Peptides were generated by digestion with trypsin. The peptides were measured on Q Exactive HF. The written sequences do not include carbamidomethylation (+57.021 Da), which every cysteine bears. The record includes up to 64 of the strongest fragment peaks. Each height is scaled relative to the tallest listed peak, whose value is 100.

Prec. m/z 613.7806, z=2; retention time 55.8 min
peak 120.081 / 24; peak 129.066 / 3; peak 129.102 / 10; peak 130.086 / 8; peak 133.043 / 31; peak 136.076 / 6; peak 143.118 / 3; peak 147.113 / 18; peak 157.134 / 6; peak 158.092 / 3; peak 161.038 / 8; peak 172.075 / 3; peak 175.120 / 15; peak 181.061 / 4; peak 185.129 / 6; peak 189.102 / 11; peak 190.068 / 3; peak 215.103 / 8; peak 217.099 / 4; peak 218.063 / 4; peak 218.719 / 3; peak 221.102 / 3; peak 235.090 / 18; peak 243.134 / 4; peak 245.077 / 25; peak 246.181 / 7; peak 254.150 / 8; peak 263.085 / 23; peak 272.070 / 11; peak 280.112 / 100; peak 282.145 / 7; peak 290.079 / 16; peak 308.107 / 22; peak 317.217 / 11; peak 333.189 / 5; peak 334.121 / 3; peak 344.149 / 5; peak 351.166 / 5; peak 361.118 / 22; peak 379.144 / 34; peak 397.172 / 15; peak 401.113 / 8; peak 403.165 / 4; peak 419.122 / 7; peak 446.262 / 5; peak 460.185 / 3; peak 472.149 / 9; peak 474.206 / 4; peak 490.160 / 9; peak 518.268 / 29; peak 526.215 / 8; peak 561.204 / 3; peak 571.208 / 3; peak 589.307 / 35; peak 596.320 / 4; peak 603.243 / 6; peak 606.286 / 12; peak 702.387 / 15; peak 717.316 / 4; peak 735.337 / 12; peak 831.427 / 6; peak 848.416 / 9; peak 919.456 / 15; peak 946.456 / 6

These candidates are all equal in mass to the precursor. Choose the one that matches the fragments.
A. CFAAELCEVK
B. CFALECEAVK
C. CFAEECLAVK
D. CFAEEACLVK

(B)

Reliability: confident
Fragment matches:
120.081: Imm-F
129.102: y(1)-H2O
130.086: y(1)-NH3
133.043: a(1)
147.113: y(1)
157.134: int(AL-CO)
185.129: int(AL)
243.134: int(LE)
246.181: y(2)
272.070: int(EC-H2O)
280.112: a(2)
290.079: int(EC)
308.107: b(2)
317.217: y(3)
361.118: int(CEA)
379.144: b(3)
401.113: int(ECE-H2O)
403.165: int(LEC)
419.122: int(ECE)
446.262: y(4)
460.185: int(CEAV)
474.206: int(ALEC)
490.160: int(ECEA)
606.286: y(5)
717.316: y(6)-H2O
735.337: y(6)
848.416: y(7)
919.456: y(8)